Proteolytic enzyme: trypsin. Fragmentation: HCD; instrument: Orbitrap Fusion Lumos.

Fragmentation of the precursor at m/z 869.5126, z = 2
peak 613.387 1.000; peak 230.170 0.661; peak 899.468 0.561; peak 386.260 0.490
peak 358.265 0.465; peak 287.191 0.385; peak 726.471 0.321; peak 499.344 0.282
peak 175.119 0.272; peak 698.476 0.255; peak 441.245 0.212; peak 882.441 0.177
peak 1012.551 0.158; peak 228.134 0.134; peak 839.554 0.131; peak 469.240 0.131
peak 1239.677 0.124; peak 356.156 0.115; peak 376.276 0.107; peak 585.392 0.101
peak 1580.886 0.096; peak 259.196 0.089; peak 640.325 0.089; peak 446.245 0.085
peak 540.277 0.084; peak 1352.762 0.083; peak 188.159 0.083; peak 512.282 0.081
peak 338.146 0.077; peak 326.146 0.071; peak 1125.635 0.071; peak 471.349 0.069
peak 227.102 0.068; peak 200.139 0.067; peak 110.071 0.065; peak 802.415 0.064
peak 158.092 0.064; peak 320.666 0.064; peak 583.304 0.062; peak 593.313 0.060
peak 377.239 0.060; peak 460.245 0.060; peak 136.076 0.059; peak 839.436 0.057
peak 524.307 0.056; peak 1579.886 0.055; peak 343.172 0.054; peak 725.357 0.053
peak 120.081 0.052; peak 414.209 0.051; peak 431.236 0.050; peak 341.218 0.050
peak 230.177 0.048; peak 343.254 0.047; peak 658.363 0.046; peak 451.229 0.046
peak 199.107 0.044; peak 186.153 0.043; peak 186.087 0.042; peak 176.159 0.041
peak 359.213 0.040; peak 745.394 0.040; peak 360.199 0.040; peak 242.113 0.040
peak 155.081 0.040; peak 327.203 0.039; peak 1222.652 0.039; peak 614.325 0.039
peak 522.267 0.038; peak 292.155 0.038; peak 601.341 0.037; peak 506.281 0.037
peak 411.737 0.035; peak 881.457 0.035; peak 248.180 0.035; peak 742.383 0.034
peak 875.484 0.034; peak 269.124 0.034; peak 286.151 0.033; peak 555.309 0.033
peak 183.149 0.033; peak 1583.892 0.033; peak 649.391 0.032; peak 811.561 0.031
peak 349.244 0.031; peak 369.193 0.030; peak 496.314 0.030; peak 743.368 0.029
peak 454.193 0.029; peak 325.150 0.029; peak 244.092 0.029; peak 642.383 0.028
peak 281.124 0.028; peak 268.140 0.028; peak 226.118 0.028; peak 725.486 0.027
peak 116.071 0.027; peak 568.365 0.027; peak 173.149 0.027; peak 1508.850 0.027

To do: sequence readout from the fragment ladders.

The neutral mass is 1737.011 Da for the 2+ precursor at m/z 869.5126.

The y ladder begins at 19.018 (water plus a proton) and is read from the C-terminus:
y1 175.119: +156.101 = R
y3 360.199: +185.080 = possibly A + N, or G + Q
y4 431.236: +71.037 = A
y6 601.341: +170.105 = possibly A + V, or G + L/I
y7 658.363: +57.022 = G
y8 745.394: +87.031 = S
y9 802.415: +57.021 = G
y10 899.468: +97.053 = P
y11 1012.551: +113.083 = L/I
y12 1125.635: +113.084 = L/I
y13 1239.677: +114.042 = N
y14 1352.762: +113.085 = L/I
From the final y ion to the full peptide (MH+): 385.26 = possibly R, or G + V, after taking off the terminal +229.16

With a proton (1.007) as the starting point, the b ladder from the N-terminus reads:
b1 287.191: +286.184 = G with the terminal +229.16
b2 386.260: +99.069 = V
b3 499.344: +113.084 = L/I
b4 613.387: +114.043 = N
b5 726.471: +113.084 = L/I
b6 839.554: +113.083 = L/I

So far the sequence reads [TMT6plex]-GVLNLLPGSG{170.105}A{185.080}R, with masses in place of the unread parts. Leu and Ile weigh the same, so both are written L.

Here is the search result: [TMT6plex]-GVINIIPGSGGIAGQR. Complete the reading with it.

170.105: GI, 170.106 by calculation
185.080: GQ, 185.080 by calculation
Its calculated mass is 1737.010 Da, and the precursor gives 1737.011.

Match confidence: almost certain, 99%
Matched peaks:
internal-PG	155.081
y1-NH3	158.092
y1	175.119
internal-GQ	186.087
internal-IN-CO	200.139
internal-IN	228.134
cleaved tag	230.170
internal-PGS	242.113
a1	259.196
y2-NH3	286.151
b1	287.191
internal-VIN	327.203
internal-INI	341.218
y3-NH3	343.172
internal-PGSGG	356.156
a2	358.265
y3	360.199
b2	386.260
y4-NH3	414.209
y4	431.236
internal-PGSGGI	469.240
a3	471.349
b3	499.344
a4	585.392
y6	601.341
b4	613.387
y7	658.363
a5	698.476
b5	726.471
y8	745.394
y9	802.415
a6	811.561
b6	839.554
y10-H2O	881.457
y10-NH3	882.441
y10	899.468
y11	1012.551
y12	1125.635
y13-NH3	1222.652
y13	1239.677
y14	1352.762
Likely interfering peptide: [TMT6plex]-SEHGPISFFPESGQPEC[Carbamidomethyl]LK[TMT6plex] [z=3] - y1 376.276, b2 446.245, b3 583.304, b4 640.325, y3 649.391, y5 875.484